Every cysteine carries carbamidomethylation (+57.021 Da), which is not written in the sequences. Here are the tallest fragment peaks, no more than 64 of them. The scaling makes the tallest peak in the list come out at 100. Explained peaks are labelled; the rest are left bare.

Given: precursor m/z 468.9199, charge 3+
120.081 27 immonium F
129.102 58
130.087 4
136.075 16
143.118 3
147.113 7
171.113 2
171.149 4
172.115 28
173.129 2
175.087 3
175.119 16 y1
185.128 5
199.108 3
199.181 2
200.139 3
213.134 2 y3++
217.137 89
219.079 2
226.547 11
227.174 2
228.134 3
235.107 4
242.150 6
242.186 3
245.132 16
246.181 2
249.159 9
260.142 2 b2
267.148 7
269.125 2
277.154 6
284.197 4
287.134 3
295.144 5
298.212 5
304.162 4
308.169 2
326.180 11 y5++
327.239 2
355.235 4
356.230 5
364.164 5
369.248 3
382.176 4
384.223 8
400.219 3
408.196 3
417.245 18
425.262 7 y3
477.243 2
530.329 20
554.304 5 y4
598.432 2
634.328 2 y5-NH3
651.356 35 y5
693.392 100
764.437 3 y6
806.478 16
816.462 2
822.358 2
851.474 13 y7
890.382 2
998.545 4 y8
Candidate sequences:
1. MKFFSLPEHIR [99%]
Modifications: none | Calculated mass: 1403.7384 Da | Protein: ABC-type multidrug transport system, ATPase and permease component (Ferpe_1072, H9UCD5) | Protein positions: 1-11 | Measured neutral mass: 1403.738 Da
Apparently also in the isolation window: MIYIIER, 2+, precursor 469.26. Ions: 245.13 = b2, 304.16 = y2, 408.20 = b3, 417.25 = y3, 530.33 = y4, 693.39 = y5, 806.48 = y6

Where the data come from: The sample comes from Fervidobacterium pennivorans DSM 9078. The sample: strain: DSM 9078; genome: CP003260. The proteins were cleaved with trypsin. Tandem mass spectra were obtained on Orbitrap Exploris 480.